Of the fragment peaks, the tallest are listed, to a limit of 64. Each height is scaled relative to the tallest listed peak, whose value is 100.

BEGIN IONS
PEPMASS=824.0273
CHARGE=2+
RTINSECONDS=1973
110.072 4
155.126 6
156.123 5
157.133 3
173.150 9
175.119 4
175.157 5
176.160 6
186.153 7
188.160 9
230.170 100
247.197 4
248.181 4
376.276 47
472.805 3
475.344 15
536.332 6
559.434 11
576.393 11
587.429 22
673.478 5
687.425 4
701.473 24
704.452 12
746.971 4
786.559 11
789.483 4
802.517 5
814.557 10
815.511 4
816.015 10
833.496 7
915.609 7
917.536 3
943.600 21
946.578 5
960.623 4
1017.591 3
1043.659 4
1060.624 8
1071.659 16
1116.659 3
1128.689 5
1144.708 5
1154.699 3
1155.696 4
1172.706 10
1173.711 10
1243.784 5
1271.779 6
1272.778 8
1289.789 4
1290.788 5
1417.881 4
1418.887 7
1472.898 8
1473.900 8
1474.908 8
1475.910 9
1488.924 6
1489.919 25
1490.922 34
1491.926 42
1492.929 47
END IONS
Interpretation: [TMT6plex]-K[TMT6plex]NLEQTVK[TMT6plex]
How sure: confident, 99%
Mods: a TMT 6/10/11-plex tag on the N-terminus, a TMT 6/10/11-plex tag on K1 and a TMT 6/10/11-plex tag on K8; Mass error: +3.9 ppm; Intensity explained: 56%; Backbone bonds with an ion: 7 of 7; Residues whose order the peaks leave open: none
Fragment matches:
230.170 → tag ion
376.276 → y1
701.473 → b2
587.429 → b1
943.600 → b4
1071.659 → b5
475.344 → y2
704.452 → y4
559.434 → a1
576.393 → y3
786.559 → a3
814.557 → b3
1173.711 → b6 isotope
1172.706 → b6
1060.624 → y7
1272.778 → b7 isotope
915.609 → a4
833.496 → y5
1271.779 → b7
536.332 → b5^2
946.578 → y6
673.478 → a2
1243.784 → a7
1144.708 → a6
687.425 → y4-17
1043.659 → a5
1155.696 → b6-18 isotope
815.511 → precursor-17^2
1154.699 → b6-18

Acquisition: The sample is from Mus musculus. The sample: material: skeletal muscle. Digest: trypsin. Spectra from Q Exactive HF.